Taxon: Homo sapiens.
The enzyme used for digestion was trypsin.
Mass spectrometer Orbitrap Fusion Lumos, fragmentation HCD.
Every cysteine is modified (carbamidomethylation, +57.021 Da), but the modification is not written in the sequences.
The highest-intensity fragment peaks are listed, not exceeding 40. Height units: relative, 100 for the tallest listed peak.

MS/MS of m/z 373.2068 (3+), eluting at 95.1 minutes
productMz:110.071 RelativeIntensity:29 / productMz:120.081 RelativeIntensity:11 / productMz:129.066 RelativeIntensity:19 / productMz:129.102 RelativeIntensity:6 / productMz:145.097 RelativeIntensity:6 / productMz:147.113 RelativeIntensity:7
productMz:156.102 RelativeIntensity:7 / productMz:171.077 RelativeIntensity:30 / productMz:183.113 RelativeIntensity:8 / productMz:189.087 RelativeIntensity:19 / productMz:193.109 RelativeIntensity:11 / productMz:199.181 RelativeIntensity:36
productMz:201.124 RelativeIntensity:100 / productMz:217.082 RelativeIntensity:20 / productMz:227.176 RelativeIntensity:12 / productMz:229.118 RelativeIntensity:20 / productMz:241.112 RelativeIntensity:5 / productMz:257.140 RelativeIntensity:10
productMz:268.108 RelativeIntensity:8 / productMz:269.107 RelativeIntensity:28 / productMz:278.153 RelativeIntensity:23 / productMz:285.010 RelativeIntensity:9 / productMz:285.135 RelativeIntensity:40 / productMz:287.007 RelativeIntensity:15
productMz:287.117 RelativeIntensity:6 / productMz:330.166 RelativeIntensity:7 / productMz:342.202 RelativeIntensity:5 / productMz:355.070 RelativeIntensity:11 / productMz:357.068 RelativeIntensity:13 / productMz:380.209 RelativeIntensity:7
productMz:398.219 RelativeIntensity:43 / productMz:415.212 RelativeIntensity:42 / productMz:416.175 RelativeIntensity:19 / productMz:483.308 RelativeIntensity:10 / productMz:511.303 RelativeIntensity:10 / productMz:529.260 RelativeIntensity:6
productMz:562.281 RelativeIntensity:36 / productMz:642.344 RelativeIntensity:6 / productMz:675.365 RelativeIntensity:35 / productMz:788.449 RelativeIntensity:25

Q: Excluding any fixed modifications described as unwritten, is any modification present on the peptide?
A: Negative.

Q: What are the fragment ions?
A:
* 110.071 = imm. H
* 120.081 = imm. F
* 129.102 = y1-H2O
* 147.113 = y1
* 189.087 = a2
* 217.082 = b2
* 278.153 = y2
* 330.166 = b3
* 342.202 = int DIL
* 398.219 = int LFH
* 415.212 = y3
* 416.175 = int FHM
* 511.303 = int LLFH
* 529.260 = int LFHM
* 562.281 = y4
* 675.365 = y5
* 788.449 = y6

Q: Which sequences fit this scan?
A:
#1 TDILLFHMK (99%)

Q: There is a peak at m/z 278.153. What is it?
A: Assignment for m/z 278.153: y2, i.e. the last 2 residues (MK), charge 1+.

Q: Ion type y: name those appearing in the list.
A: y1, y2, y3, y4, y5 and y6.